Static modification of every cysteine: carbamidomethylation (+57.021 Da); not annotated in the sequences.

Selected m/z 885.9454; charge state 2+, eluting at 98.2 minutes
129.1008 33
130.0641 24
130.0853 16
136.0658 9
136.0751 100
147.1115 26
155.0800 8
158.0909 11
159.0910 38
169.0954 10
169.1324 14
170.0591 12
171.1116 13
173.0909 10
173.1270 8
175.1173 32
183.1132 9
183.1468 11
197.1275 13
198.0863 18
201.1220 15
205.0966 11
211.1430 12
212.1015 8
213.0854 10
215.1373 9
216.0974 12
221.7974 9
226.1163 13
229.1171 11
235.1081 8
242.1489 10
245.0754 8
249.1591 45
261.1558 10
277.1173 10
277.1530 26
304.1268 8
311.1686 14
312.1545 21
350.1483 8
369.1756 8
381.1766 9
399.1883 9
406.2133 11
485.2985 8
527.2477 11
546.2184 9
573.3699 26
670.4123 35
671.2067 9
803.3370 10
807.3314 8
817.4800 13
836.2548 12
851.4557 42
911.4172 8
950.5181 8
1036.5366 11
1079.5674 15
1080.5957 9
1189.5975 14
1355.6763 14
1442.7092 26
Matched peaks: 175.1173 y1+ +R, 573.3699 y5+, 851.4557 y7+ +YD, 950.5181 y8+ +V, 1079.5674 y9+ +E, 1355.6763 y11+ +FE, 1442.7092 y12+ +S, 216.0974 b2+ +QS, 158.0909 y1-NH3+, 198.0863 b2-H2O+, 311.1686 b3-H2O+, 312.1545 b3-NH3+, 399.1883 b4-NH3+, 136.0751 imm. Y
Peptide matches:
* QSISFEEVYDLTALR, firm
Formula: C79H123N19O27 | Calculated mass: 1769.8836 Da | Mass error: -4.1 ppm | Share of listed intensity explained: 34% | Neutral mass: 1769.876 Da | Order not shown by the fragments: Q1-S2, F5-E6, Y9-D10, L11-L14

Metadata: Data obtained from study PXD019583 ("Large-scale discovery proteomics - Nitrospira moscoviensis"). Organism: Nitrospira moscoviensis. Experimental condition: run type: fraction series; strain: M-1; genome: NZ_CP011801.1; material: cells; medium: NOB mineral salts medium with nitrite; setting: membrane bioreactor, steady state; extract: soluble protein fraction, high pH reversed-phase fractionated; fraction: high pH fraction 6. Proteins were cut into peptides with trypsin. Mass spectrometer: Q Exactive.